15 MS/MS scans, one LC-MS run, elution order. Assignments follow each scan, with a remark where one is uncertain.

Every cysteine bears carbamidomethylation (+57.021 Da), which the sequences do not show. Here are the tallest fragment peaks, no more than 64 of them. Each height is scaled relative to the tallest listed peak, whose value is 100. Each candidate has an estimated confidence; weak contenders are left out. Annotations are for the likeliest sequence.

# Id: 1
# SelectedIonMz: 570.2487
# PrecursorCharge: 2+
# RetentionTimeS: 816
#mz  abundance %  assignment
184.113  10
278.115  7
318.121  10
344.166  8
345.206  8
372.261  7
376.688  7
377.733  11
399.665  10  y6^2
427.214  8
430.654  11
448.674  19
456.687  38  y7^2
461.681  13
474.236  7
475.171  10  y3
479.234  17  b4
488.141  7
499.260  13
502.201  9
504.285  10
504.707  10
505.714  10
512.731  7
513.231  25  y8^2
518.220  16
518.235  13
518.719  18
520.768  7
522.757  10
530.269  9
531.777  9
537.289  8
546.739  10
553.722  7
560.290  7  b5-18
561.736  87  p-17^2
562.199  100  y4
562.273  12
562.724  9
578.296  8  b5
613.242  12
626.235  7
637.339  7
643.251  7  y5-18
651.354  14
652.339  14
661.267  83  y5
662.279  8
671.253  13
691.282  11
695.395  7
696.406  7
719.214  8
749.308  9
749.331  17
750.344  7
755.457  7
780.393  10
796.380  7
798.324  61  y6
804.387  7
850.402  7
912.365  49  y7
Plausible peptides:
1) NLNHVSY[Phospho]GR (high)
Theoretical neutral mass: 1138.4921 Da; Precursor mass error: -8.1 ppm; Matched intensity: 50%; Backbone bonds with an ion: 6 of 8; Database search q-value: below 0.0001

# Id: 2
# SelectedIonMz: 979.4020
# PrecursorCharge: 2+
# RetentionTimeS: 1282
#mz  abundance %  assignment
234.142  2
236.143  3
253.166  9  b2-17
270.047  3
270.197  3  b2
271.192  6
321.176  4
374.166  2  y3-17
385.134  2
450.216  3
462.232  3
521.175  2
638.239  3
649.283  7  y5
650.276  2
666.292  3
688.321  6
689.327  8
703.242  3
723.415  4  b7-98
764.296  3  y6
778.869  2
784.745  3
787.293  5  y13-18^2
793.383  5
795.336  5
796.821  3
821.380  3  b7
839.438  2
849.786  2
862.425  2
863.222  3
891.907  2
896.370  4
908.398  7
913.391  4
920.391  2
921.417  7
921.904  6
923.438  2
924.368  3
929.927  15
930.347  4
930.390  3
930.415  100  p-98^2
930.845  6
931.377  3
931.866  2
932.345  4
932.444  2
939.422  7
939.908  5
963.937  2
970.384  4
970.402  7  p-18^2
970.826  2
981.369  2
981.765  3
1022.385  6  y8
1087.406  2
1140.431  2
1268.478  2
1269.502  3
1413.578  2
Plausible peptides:
1) LRPSTS[Phospho]VDEEDEESER (very low)
2) LRPS[Phospho]TSVDEEDEESER (very low)
3) LRPST[Phospho]SVDEEDEESER (very low)
Too few site-determining ions to place the modification firmly.

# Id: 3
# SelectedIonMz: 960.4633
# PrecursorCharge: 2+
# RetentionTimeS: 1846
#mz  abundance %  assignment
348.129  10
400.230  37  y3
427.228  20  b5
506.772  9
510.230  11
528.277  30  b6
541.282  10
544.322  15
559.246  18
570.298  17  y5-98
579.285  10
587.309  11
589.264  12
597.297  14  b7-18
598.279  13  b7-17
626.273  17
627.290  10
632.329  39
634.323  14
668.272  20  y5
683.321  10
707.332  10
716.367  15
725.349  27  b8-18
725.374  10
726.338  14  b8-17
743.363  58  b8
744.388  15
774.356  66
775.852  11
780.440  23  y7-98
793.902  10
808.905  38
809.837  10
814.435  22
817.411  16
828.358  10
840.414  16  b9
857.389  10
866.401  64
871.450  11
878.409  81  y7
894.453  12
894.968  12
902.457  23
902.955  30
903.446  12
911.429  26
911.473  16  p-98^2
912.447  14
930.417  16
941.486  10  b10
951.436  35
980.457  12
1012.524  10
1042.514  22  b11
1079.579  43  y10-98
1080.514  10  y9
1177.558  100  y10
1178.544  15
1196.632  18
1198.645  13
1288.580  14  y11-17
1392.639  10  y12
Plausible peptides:
1) LAGGQTSQPTTPLTS[Phospho]PQR (fairly high)
2) LAGGQTSQPTTPLT[Phospho]SPQR (very low)
Too few site-determining ions to place the modification firmly.
Theoretical neutral mass: 1918.9150 Da; Precursor mass error: -1.5 ppm; Matched intensity: 44%; Backbone bonds with an ion: 8 of 17; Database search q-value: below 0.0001

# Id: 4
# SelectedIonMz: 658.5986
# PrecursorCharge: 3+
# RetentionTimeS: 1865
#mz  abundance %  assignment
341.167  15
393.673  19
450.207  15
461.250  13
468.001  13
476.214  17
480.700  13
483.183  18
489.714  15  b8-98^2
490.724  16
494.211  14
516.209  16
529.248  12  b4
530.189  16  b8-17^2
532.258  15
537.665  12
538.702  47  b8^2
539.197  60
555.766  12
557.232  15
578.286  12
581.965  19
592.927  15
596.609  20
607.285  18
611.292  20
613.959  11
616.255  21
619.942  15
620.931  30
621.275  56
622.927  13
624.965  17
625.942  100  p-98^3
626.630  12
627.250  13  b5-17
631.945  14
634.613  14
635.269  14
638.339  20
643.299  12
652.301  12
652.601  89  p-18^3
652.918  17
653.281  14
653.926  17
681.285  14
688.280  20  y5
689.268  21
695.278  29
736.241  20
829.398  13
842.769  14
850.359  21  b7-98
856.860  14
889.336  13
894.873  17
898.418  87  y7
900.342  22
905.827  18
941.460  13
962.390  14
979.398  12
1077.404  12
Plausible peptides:
1) EGWRDS[Phospho]HQPIMCSYK (fairly high)
Theoretical neutral mass: 1972.7961 Da; Precursor mass error: -11.2 ppm; Matched intensity: 31%; Backbone bonds with an ion: 3 of 14; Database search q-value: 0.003

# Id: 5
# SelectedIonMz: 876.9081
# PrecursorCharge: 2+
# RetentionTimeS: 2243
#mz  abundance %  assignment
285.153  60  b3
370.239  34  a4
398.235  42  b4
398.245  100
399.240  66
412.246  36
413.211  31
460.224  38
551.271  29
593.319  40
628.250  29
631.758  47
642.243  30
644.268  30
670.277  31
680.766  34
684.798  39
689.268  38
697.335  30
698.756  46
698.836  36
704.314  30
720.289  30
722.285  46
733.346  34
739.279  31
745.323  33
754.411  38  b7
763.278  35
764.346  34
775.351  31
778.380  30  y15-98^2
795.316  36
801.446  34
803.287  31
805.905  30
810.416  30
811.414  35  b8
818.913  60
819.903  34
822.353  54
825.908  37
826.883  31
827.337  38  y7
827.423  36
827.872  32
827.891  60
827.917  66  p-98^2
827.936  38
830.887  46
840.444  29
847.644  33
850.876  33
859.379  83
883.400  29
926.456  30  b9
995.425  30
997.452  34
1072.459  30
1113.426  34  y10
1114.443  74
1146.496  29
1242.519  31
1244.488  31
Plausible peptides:
1) VQGLLENGDSVTS[Phospho]PEK (medium)
2) VQGLLENGDSVT[Phospho]SPEK (very low)
Too few site-determining ions to place the modification firmly.

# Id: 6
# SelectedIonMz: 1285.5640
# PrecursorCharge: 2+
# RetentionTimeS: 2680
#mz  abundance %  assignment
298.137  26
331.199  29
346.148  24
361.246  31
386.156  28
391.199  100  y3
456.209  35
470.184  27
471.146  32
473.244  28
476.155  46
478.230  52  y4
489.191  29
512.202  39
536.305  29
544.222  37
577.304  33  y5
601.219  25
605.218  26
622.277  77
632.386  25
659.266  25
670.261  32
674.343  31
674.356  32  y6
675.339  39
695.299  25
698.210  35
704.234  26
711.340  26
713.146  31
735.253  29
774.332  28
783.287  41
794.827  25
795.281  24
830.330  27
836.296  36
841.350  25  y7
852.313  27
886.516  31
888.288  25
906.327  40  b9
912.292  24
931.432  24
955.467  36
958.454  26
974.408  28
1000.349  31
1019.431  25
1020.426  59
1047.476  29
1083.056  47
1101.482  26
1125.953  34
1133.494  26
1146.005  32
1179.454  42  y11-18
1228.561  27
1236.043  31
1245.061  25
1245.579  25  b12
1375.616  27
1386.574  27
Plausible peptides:
1) DEVSDTDSGIILQSGPDS[Phospho]PVSPM[Oxidation]K (fairly high)
Theoretical neutral mass: 2569.1143 Da; Precursor mass error: -0.3 ppm; Matched intensity: 17%; Backbone bonds with an ion: 7 of 23; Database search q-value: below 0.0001

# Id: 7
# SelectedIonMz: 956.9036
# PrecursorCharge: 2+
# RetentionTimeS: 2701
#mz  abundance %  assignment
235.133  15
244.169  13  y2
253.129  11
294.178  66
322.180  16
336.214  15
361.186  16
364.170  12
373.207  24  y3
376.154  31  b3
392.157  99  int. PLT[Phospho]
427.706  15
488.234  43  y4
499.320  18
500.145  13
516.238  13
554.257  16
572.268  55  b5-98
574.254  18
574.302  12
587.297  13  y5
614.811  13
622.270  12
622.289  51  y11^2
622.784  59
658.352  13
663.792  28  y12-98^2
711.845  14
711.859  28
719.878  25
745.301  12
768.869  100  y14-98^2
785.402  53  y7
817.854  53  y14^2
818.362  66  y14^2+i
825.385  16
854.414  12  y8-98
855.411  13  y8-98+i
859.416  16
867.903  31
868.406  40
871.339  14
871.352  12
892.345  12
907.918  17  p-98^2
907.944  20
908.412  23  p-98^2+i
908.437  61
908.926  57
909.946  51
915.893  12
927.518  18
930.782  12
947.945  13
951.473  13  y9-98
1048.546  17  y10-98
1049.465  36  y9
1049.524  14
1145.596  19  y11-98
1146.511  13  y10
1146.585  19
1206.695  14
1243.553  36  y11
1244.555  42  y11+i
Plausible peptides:
1) DYPLT[Phospho]PPPS[Phospho]PTVDEPK (high)
Theoretical neutral mass: 1911.7944 Da; Precursor mass error: -0.9 ppm; Matched intensity: 50%; Backbone bonds with an ion: 10 of 15; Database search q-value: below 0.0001

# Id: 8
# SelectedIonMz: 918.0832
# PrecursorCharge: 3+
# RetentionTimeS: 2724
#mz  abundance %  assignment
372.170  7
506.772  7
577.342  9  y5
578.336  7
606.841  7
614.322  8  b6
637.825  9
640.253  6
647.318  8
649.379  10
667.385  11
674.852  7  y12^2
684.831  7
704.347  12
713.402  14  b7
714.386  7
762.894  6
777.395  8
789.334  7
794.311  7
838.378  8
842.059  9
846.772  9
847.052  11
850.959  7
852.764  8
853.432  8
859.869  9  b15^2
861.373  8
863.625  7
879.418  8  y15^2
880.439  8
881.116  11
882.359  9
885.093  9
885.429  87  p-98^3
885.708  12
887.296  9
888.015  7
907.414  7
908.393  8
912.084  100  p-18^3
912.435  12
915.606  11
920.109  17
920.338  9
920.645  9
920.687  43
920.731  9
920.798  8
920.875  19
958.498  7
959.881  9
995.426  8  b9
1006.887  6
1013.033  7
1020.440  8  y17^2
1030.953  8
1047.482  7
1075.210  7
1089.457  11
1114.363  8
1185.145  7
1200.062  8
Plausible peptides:
1) EGALSRVS[Phospho]DES[Phospho]LSKVQEAESPVFK (very low)
2) EGALSRVS[Phospho]DESLS[Phospho]KVQEAESPVFK (very low)
Too few site-determining ions to place the modification firmly.

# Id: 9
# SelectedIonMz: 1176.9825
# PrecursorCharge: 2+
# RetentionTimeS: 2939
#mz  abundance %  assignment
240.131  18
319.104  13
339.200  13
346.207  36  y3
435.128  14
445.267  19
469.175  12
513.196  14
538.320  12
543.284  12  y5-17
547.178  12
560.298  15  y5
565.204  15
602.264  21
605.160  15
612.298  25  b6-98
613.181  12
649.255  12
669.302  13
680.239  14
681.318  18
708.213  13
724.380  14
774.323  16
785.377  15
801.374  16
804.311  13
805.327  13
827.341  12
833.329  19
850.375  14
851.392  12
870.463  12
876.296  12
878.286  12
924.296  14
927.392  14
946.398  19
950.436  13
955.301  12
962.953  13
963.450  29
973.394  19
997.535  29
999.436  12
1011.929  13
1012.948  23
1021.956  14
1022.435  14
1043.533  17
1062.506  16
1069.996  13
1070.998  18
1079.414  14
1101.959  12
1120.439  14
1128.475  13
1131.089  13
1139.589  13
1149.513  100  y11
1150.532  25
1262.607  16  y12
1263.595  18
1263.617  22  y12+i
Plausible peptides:
1) DVIS[Phospho]NTS[Phospho]DVIGTCEAADVAQK (low)
2) DVISNT[Phospho]S[Phospho]DVIGTCEAADVAQK (very low)
Too few site-determining ions to place the modification firmly.

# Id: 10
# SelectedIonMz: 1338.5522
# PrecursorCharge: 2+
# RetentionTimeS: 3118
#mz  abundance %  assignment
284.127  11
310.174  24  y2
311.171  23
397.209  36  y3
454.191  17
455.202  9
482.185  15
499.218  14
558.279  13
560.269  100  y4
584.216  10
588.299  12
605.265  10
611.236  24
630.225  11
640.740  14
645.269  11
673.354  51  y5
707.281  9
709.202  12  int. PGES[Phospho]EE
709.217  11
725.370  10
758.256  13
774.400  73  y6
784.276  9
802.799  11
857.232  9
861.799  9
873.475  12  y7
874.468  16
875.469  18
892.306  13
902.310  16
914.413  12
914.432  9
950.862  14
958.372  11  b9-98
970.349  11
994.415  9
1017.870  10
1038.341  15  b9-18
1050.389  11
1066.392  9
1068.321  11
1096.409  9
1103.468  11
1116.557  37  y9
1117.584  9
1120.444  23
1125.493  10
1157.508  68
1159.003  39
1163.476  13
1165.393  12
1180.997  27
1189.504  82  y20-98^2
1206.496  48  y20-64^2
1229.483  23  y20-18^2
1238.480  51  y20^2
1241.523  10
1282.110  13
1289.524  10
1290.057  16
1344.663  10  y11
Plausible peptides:
1) SLPGES[Phospho]EEM[Oxidation]M[Oxidation]EEVDQVTLYSYK (fairly high)
Theoretical neutral mass: 2675.0907 Da; Precursor mass error: -0.3 ppm; Matched intensity: 45%; Backbone bonds with an ion: 9 of 21

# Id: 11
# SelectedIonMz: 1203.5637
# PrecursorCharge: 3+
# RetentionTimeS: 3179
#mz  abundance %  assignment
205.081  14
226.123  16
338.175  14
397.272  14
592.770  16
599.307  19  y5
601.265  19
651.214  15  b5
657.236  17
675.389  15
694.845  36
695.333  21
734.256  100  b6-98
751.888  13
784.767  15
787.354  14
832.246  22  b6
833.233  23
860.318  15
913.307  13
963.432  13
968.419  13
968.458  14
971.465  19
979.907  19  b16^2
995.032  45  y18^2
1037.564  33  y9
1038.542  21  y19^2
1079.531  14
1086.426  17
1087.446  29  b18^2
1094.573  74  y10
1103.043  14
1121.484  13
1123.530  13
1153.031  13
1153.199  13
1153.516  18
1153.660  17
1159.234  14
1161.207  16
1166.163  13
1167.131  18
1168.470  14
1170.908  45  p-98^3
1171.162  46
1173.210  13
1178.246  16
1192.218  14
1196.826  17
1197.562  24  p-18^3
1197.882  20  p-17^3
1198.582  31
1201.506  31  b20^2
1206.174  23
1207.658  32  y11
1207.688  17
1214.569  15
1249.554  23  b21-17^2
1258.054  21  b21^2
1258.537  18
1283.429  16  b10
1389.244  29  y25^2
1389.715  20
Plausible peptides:
1) YQDEDT[Phospho]PPQEHISPQITNEVIGPELVHVSEK (medium)
2) YQDEDTPPQEHIS[Phospho]PQITNEVIGPELVHVSEK (very low)
Too few site-determining ions to place the modification firmly.

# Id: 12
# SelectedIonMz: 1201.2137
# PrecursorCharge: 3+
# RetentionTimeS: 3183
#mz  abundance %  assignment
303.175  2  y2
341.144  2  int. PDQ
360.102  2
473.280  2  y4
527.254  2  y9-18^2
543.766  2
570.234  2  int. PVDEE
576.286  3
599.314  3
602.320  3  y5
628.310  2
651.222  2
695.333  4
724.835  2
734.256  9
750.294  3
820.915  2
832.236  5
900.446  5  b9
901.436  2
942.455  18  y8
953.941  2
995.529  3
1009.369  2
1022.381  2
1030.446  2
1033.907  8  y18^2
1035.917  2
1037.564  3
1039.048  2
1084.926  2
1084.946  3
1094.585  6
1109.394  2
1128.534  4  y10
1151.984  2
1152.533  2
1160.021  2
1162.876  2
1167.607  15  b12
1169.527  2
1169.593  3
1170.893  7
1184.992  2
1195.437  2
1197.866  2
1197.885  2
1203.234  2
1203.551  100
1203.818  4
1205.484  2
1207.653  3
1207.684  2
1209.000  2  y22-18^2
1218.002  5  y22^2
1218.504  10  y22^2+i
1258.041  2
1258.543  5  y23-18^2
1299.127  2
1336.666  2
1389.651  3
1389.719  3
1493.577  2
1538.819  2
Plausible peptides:
1) GPSPLVTM[Oxidation]TPAVPAVTPVDEESS[Phospho]DGEPDQEAVQR (very low)
2) GPSPLVTM[Oxidation]TPAVPAVTPVDEES[Phospho]SDGEPDQEAVQR (very low)
Too few site-determining ions to place the modification firmly.

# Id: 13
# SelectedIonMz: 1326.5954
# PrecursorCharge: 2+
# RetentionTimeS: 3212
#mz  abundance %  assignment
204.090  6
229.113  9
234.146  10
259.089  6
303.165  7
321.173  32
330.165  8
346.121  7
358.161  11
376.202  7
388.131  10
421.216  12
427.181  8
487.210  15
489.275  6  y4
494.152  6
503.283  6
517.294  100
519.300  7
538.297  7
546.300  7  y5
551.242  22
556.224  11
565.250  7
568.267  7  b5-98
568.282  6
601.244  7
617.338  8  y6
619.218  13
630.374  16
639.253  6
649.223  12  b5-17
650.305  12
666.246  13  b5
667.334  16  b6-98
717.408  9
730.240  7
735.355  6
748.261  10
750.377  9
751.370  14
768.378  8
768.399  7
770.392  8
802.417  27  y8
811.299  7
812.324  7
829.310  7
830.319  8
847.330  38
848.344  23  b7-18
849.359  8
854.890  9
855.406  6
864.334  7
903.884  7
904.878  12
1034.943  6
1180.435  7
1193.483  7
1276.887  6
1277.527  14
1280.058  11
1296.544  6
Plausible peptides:
1) QLS[Phospho]QEVTPADLECGLEGQAGSVQR (fairly high)
Theoretical neutral mass: 2651.1898 Da; Precursor mass error: -5.1 ppm; Matched intensity: 16%; Backbone bonds with an ion: 5 of 23; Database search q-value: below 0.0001

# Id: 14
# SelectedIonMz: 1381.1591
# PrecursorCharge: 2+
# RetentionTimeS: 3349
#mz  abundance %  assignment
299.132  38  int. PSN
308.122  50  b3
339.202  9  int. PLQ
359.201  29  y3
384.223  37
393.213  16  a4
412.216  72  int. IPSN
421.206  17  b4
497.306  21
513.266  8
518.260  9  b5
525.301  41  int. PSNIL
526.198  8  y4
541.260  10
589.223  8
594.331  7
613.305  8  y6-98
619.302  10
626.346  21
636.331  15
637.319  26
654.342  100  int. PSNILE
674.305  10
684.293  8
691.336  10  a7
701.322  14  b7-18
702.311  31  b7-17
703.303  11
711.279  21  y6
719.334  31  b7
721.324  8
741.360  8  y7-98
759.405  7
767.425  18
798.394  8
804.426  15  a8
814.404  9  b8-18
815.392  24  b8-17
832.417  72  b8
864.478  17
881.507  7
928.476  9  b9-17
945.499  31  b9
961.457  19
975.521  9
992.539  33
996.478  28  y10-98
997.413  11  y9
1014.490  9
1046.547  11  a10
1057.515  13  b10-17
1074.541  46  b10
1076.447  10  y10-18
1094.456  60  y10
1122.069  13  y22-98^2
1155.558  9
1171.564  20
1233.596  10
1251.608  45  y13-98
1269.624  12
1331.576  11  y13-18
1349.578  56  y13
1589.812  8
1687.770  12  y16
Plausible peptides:
1) SGYIPSNILEPLQPGTPGTQGQS[Phospho]PSR (high)
Theoretical neutral mass: 2760.3120 Da; Precursor mass error: -3.0 ppm; Matched intensity: 72%; Backbone bonds with an ion: 13 of 25; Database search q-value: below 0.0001

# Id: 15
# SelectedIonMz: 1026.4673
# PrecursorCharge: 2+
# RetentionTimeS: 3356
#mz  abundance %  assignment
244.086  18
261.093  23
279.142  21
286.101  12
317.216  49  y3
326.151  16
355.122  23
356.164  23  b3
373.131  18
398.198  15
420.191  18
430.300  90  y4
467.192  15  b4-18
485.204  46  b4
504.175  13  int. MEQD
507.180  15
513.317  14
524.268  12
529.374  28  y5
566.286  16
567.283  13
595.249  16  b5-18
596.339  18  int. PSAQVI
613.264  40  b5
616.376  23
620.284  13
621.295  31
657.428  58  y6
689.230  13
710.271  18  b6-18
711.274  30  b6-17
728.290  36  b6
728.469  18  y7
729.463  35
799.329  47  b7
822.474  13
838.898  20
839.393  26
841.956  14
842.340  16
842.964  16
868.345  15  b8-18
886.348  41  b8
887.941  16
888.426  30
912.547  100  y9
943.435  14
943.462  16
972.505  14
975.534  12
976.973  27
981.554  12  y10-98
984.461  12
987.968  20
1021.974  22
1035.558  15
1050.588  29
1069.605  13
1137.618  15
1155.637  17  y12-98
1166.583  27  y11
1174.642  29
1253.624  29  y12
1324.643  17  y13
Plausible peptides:
1) [Gln->pyro-Glu]-QLMEQDASSS[Phospho]PSAQVIGLK (fairly high)
2) [Gln->pyro-Glu]-QLMEQDASS[Phospho]SPSAQVIGLK (very low)
Too few site-determining ions to place the modification firmly.
Theoretical neutral mass: 2050.9282 Da; Precursor mass error: -4.0 ppm; Matched intensity: 52%; Backbone bonds with an ion: 12 of 18; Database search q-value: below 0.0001

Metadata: The sample derives from Homo sapiens. Protease: trypsin. The spectra were recorded on autoflex.